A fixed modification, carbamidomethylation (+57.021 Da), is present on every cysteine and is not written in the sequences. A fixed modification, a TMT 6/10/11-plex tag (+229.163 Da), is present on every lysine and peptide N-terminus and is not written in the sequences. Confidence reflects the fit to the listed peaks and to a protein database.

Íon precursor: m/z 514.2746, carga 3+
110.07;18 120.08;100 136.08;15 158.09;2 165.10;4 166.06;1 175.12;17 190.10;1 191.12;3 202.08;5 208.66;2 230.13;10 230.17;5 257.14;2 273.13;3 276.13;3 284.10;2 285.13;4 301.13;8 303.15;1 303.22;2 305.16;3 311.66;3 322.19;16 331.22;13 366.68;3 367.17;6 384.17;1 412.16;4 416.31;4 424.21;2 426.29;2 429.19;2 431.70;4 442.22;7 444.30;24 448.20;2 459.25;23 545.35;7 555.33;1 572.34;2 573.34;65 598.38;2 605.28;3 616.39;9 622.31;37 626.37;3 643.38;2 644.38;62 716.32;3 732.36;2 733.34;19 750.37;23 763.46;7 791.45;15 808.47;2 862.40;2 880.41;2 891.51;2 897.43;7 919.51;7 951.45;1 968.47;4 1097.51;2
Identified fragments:
| m/z | ion |
|---|---|
| 175.12 | y(1)+ |
| 322.19 | y(2)+ |
| 459.25 | y(3)+ |
| 230.13 | y(3)++ |
| 622.31 | y(4)+ |
| 311.66 | y(4)++ |
| 750.37 | y(5)+ |
| 897.43 | y(6)+ |
| 968.47 | y(7)+ |
| 1097.51 | y(8)+ |
| 331.22 | b(1)+ |
| 444.30 | b(2)+ |
| 573.34 | b(3)+ |
| 644.38 | b(4)+ |
| 791.45 | b(5)+ |
| 919.51 | b(6)+ |
| 158.09 | y(1)-NH3+ |
| 305.16 | y(2)-NH3+ |
| 442.22 | y(3)-NH3+ |
| 605.28 | y(4)-NH3+ |
| 303.15 | y(4)-NH3++ |
| 733.34 | y(5)-NH3+ |
| 367.17 | y(5)-NH3++ |
| 880.41 | y(6)-NH3+ |
| 951.45 | y(7)-NH3+ |
| 426.29 | b(2)-H2O+ |
| 555.33 | b(3)-H2O+ |
| 626.37 | b(4)-H2O+ |
| 303.22 | a(1)+ |
| 416.31 | a(2)+ |
| 545.35 | a(3)+ |
| 616.39 | a(4)+ |
| 763.46 | a(5)+ |
| 891.51 | a(6)+ |
| 257.14 | int HF-CO |
| 273.13 | int YH-CO |
| 276.13 | int FQ |
| 285.13 | int HF |
| 301.13 | int YH |
| 429.19 | int QYH |
| 448.20 | int YHF |
| 110.07 | Imm-H |
| 120.08 | Imm-F |
| 136.08 | Imm-Y |
| 230.17 | intact tag |
ID: TIEAFQYHFR, probability 99%
Molecular formula: C70[13C]4H106N17[15N]O18
Monoisotopic mass: 1539.8037 Da
Matched intensity: 92%
Bonds covered: 9 of 9
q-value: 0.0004
Measured neutral mass: 1539.802 Da
Residues the ladder does not order: none

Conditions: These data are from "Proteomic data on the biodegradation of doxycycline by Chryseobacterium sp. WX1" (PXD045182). The sample was obtained from Chryseobacterium sp. P567. Conditions of this sample: strain: WX1; material: cells; time: 24 h; medium: doxycycline degradation medium. Enzymatic digestion was performed using trypsin. Precursors were fragmented using HCD; instrument: Orbitrap Exploris 480.